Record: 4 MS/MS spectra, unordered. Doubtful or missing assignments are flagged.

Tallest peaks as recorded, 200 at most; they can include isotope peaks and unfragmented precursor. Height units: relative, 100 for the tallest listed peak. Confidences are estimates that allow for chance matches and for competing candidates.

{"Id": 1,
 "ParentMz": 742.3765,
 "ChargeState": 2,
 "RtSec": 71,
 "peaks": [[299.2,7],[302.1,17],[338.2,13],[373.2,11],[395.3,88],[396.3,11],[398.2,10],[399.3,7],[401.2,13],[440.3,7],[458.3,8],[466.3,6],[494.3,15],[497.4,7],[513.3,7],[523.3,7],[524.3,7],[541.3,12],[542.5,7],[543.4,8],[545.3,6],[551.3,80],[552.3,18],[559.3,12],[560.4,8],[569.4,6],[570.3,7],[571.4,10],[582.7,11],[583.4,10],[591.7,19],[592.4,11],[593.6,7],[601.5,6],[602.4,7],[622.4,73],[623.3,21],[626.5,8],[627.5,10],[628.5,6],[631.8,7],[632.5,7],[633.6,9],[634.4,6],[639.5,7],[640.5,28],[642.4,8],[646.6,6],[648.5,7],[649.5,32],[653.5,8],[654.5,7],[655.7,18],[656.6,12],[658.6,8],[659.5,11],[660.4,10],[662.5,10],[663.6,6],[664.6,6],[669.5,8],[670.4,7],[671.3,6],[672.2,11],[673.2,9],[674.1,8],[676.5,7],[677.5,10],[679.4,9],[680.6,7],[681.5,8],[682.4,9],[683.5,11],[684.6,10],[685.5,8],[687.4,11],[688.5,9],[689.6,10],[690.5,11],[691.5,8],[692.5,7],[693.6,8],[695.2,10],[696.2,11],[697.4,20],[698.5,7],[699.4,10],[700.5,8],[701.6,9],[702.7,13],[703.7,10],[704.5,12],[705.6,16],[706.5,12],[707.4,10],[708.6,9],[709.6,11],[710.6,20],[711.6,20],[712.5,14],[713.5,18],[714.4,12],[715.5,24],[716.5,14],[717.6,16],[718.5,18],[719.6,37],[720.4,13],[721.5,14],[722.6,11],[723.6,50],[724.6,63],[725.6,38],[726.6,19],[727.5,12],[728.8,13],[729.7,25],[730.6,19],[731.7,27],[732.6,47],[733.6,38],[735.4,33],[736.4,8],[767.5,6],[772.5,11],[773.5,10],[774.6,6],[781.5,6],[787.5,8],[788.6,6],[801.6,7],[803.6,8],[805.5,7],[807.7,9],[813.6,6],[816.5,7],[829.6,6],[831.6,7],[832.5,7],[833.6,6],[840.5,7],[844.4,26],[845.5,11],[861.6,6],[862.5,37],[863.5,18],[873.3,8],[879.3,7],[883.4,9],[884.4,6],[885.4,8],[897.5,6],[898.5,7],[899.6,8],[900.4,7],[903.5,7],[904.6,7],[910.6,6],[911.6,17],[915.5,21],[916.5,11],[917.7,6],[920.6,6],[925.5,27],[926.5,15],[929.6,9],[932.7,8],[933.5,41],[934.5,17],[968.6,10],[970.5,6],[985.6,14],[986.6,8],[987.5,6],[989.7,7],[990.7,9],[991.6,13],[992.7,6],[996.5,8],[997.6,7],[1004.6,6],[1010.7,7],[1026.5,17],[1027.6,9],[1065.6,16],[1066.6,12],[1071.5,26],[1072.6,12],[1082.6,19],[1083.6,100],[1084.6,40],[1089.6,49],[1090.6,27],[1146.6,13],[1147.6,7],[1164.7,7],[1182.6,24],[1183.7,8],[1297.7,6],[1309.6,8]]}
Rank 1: SVDVGTW[Trp->Kynurenin]IAGVGYR
Probability: 0.90
Share of listed intensity explained: 38%
Bond coverage: 12 of 13
Fragment assignments: 338.2 = y2 | 395.3 = y3 | 494.3 = y4 | 551.3 = y5 | 622.4 = y6 | 735.4 = y7 | 925.5 = y8 | 1026.5 = y9 | 1083.6 = y10 | 1182.6 = y11 | 1297.7 = y12 | 649.5 = y12^2 | 302.1 = b3 | 401.2 = b4 | 458.3 = b5 | 559.3 = b6 | 862.5 = b8 | 933.5 = b9 | 1089.6 = b11 | 1146.6 = b12 | 1309.6 = b13 | 1065.6 = y10-H2O | 1164.7 = y11-H2O | 440.3 = b5-H2O | 541.3 = b6-H2O | 844.4 = b8-H2O | 915.5 = b9-H2O | 1071.5 = b11-H2O | 373.2 = a4 | 396.3 = y3+i | 552.3 = y5+i | 623.3 = y6+i | 736.4 = y7+i | 845.5 = b8-H2O+i | 863.5 = b8+i | 916.5 = b9-H2O+i | 926.5 = y8+i | 934.5 = b9+i | 1027.6 = y9+i | 1072.6 = b11-H2O+i | 1084.6 = y10+i | 1090.6 = b11+i | 1147.6 = b12+i | 1183.7 = y11+i

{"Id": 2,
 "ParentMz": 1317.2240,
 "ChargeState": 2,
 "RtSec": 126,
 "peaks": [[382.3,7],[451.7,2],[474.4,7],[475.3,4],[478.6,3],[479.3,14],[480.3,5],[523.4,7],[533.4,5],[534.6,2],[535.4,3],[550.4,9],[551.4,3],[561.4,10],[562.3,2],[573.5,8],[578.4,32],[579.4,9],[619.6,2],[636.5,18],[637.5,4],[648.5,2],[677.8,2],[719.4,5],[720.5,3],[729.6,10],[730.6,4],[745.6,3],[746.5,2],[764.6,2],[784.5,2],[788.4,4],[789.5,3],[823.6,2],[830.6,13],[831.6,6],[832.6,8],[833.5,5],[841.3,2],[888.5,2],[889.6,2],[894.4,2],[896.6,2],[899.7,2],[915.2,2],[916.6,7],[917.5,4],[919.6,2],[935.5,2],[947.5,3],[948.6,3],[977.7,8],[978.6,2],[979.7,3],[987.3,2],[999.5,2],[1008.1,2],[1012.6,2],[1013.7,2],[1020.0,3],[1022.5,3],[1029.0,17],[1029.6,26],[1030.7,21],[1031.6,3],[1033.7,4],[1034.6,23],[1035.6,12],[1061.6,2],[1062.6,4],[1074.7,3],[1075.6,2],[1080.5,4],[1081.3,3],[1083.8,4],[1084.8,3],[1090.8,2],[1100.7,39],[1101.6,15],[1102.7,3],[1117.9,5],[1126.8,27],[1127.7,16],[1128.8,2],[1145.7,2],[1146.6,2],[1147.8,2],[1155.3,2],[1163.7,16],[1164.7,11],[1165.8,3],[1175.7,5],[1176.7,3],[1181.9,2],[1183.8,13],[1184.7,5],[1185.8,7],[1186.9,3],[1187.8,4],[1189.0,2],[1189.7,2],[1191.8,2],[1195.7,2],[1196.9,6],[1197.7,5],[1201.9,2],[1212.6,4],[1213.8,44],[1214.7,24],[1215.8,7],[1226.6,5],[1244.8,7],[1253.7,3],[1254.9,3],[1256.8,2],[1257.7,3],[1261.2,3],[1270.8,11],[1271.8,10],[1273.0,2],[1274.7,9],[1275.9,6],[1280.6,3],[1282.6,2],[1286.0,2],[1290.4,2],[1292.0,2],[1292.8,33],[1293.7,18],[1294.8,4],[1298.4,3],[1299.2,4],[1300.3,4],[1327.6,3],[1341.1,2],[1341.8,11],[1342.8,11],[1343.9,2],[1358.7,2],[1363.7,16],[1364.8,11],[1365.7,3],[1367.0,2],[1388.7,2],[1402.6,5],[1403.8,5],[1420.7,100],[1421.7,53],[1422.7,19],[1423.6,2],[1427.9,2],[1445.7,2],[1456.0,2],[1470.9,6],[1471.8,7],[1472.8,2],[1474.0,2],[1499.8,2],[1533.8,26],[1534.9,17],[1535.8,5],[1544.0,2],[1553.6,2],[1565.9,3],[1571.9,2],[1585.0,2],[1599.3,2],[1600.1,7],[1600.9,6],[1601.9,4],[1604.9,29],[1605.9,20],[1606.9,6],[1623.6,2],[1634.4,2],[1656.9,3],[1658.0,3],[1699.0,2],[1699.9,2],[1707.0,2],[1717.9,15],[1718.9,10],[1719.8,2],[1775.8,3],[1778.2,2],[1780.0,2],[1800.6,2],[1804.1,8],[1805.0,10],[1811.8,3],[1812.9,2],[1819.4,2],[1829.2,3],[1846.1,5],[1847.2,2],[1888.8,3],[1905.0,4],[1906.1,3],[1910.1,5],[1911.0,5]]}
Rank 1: [Delta:H(2)C(2)]-LGANPVPLQLAIGAEEGFTGVVDLVK
Probability: 0.90
Share of listed intensity explained: 66%
Bond coverage: 18 of 25
Fragment assignments: 474.4 = y4 | 573.5 = y5 | 729.6 = y7 | 830.6 = y8 | 977.7 = y9 | 1034.6 = y10 | 1163.7 = y11 | 1292.8 = y12 | 1363.7 = y13 | 1420.7 = y14 | 1533.8 = y15 | 1604.9 = y16 | 1717.9 = y17 | 1126.8 = y22^2 | 1183.8 = y23^2 | 382.3 = b4 | 479.3 = b5 | 578.4 = b6 | 788.4 = b8 | 916.6 = b9 | 1029.6 = b10 | 1100.7 = b11 | 1213.8 = b12 | 1270.8 = b13 | 1341.8 = b14 | 1470.9 = b15 | 1656.9 = b17 | 1804.1 = b18 | 1905.0 = b19 | 1145.7 = y11-H2O | 1274.7 = y12-H2O | 1403.8 = y14-NH3 | 1699.9 = y17-H2O | 561.4 = b6-NH3 | 1195.7 = b12-H2O | 1253.7 = b13-NH3 | 550.4 = a6 | 1185.8 = a12 | 480.3 = b5+i | 562.3 = b6-NH3+i | 579.4 = b6+i | 730.6 = y7+i | 831.6 = y8+i | 917.5 = b9+i | 978.6 = y9+i | 1030.7 = b10+i | 1035.6 = y10+i | 1101.6 = b11+i | 1164.7 = y11+i | 1214.7 = b12+i | 1271.8 = b13+i | 1293.7 = y12+i | 1342.8 = b14+i | 1364.8 = y13+i | 1421.7 = y14+i | 1471.8 = b15+i | 1534.9 = y15+i | 1605.9 = y16+i | 1658.0 = b17+i | 1718.9 = y17+i | 1805.0 = b18+i | 1906.1 = b19+i

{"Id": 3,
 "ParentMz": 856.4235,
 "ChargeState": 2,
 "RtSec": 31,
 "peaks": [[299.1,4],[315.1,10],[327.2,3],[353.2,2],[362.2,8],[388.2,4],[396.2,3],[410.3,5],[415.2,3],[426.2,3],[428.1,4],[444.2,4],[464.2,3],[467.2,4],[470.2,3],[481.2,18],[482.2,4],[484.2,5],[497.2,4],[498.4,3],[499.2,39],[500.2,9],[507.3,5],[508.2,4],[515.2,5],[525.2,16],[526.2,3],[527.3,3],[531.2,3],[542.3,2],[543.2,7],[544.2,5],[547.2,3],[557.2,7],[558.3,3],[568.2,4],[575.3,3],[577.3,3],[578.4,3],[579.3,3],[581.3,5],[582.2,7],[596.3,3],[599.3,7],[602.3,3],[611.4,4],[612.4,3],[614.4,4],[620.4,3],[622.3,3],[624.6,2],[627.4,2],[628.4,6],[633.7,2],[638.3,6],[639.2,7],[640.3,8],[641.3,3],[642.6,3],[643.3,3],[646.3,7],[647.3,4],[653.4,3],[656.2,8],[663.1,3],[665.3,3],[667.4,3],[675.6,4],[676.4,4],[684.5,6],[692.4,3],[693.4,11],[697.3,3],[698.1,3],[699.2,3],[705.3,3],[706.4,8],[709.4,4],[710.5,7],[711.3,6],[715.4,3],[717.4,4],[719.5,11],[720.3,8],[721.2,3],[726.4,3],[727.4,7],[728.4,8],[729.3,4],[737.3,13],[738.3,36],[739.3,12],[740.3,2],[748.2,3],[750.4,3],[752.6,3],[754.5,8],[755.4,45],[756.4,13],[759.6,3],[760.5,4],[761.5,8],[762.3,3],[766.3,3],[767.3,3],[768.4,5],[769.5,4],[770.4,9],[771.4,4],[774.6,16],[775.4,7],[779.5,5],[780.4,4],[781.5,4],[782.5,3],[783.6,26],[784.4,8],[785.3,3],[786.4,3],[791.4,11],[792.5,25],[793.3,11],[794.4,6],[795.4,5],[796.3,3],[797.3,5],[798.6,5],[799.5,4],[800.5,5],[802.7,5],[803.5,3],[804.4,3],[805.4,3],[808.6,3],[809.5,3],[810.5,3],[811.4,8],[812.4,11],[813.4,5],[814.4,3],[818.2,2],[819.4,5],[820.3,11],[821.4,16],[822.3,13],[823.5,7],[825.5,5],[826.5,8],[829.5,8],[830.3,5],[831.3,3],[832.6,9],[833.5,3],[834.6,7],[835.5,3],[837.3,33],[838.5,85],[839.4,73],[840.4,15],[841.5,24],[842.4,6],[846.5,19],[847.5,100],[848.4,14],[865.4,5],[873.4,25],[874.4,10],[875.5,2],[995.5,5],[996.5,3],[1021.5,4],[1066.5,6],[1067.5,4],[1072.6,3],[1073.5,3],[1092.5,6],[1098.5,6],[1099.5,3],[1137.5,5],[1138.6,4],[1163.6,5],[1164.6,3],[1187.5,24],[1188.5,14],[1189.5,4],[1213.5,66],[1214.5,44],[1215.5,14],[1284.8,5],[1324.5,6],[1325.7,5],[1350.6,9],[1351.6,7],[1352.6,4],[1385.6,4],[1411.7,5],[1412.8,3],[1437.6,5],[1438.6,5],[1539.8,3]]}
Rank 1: none found

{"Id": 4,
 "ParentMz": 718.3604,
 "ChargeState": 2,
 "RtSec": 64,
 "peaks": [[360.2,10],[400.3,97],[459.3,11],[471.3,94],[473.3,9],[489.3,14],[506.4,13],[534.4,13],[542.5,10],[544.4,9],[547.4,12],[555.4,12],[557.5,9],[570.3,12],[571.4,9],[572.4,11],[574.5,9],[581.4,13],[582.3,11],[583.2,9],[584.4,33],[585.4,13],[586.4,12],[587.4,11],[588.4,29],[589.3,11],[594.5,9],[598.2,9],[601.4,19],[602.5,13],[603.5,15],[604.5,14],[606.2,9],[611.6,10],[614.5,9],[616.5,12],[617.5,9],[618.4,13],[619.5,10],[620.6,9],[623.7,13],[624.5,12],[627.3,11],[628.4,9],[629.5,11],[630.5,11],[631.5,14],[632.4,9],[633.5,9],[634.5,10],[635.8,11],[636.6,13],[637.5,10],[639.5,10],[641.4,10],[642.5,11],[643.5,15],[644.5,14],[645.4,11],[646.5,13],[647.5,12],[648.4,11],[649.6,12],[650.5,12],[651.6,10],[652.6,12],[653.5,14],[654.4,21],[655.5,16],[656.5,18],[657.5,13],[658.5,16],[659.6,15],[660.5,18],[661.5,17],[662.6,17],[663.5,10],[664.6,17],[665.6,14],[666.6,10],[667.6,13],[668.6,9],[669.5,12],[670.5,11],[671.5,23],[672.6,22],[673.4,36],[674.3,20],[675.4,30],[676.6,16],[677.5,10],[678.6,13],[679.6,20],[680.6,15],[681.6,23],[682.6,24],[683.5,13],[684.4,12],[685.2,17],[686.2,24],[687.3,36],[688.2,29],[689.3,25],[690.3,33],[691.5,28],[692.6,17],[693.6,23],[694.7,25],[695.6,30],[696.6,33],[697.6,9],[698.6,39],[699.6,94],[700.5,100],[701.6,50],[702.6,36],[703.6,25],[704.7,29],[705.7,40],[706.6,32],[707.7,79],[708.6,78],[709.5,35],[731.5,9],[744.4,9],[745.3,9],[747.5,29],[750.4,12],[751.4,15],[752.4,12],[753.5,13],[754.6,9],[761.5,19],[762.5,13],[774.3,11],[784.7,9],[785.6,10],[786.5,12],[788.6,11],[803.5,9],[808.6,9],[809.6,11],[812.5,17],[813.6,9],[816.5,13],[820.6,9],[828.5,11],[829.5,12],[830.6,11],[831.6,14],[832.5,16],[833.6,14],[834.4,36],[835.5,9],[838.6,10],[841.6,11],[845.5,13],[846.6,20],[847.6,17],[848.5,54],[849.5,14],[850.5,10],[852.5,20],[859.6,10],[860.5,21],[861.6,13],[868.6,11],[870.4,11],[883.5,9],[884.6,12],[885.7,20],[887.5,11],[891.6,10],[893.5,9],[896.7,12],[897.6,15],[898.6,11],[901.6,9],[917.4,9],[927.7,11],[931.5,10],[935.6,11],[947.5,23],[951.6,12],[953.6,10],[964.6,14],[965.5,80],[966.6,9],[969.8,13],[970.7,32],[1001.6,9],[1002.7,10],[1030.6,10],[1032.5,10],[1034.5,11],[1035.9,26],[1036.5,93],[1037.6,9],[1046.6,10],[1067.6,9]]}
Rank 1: [Delta:H(2)C(2)]-EGFEVTYLAPQR
Probability: 0.85
Other candidates: none of these, 0.15
Share of listed intensity explained: 19%
Bond coverage: 7 of 11
Fragment assignments: 400.3 = y3 | 471.3 = y4 | 584.4 = y5 | 747.5 = y6 | 848.5 = y7 | 360.2 = b3 | 489.3 = b4 | 588.4 = b5 | 852.5 = b7 | 965.5 = b8 | 1036.5 = b9 | 570.3 = b5-H2O | 834.4 = b7-H2O | 947.5 = y8 or b8-H2O | 585.4 = y5+i | 589.3 = b5+i | 835.5 = b7-H2O+i | 849.5 = y7+i | 966.6 = b8+i | 1037.6 = b9+i

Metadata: Protease used: trypsin. Instrument = LTQ Orbitrap Velos. Expect fragment mass errors of up to 0.5 m/z.